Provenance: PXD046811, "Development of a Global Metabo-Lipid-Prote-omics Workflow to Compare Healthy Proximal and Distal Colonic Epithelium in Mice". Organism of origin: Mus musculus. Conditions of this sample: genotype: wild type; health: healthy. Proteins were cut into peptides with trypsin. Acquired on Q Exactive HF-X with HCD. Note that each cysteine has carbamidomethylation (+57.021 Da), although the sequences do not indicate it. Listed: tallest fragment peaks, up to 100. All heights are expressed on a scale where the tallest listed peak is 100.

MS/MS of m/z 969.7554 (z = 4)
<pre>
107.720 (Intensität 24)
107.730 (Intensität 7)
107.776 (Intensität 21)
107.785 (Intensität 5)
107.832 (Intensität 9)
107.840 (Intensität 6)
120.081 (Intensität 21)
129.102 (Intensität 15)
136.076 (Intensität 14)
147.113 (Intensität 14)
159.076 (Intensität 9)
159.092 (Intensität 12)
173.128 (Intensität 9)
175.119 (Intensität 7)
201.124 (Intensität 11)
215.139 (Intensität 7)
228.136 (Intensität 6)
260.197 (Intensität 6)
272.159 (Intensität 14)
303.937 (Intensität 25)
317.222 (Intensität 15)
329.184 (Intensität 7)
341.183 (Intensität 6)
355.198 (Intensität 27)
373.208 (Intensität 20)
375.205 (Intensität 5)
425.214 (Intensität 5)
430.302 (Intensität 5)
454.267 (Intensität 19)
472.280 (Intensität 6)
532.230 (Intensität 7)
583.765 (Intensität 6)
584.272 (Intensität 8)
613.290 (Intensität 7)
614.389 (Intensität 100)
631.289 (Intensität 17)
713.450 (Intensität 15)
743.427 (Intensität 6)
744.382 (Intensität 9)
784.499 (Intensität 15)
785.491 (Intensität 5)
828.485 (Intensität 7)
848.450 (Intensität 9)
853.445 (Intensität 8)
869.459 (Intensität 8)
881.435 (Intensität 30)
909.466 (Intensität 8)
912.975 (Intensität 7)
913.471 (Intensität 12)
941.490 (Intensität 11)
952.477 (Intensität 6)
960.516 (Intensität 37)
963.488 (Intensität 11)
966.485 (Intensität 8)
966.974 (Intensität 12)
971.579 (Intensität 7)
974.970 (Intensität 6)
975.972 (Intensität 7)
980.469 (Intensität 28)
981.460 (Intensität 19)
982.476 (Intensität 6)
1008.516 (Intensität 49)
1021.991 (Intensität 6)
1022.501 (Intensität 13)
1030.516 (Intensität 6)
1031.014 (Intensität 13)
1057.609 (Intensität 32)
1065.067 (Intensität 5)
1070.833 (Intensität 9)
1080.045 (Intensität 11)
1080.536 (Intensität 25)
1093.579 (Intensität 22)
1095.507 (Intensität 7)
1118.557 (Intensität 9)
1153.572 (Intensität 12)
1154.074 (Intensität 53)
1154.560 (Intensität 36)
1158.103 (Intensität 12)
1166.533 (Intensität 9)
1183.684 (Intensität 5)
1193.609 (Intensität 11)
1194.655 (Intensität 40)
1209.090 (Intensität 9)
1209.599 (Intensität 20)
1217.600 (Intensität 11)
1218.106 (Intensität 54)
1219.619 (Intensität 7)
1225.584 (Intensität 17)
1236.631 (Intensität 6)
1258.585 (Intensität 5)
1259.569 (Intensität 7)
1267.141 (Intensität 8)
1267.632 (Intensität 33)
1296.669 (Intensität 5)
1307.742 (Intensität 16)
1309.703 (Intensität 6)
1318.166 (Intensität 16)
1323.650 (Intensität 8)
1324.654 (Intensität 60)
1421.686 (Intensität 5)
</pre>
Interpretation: TVLKGDTLLLECFAEGLPTPHIQWSKPGSELPEGR (confidence 90%)
PTMs: only the fixed ones
Formula: C174H275N45O53S
Calculated mass: 3874.9928 Da
Mass error: -0.1 ppm
Explained intensity: 20%
Bonds covered: 11 of 34
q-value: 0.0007
Protein match: Neural cell adhesion molecule L1-like protein (Chl1, P70232)
Residues: 251-285
Organism: Mus musculus
Neutral mass: 3874.992 Da
Residues whose order the peaks leave open: T1-V2, L3-L8, L9-E11, P18-T19, P20-G34
Peak identities: y12-H2O at 1324.654, y18++ at 1008.516, b22-H2O++ at 1194.655, y20++ at 1093.579, imm. F at 120.081, y21++ at 1158.103, imm. W at 159.092, b2 at 201.124, y22++ at 1193.609, a2 at 173.128, y23++ at 1267.141, y16++ at 909.466, y1 at 175.119, b8 at 828.485, b11 at 1183.684, y19++ at 1065.067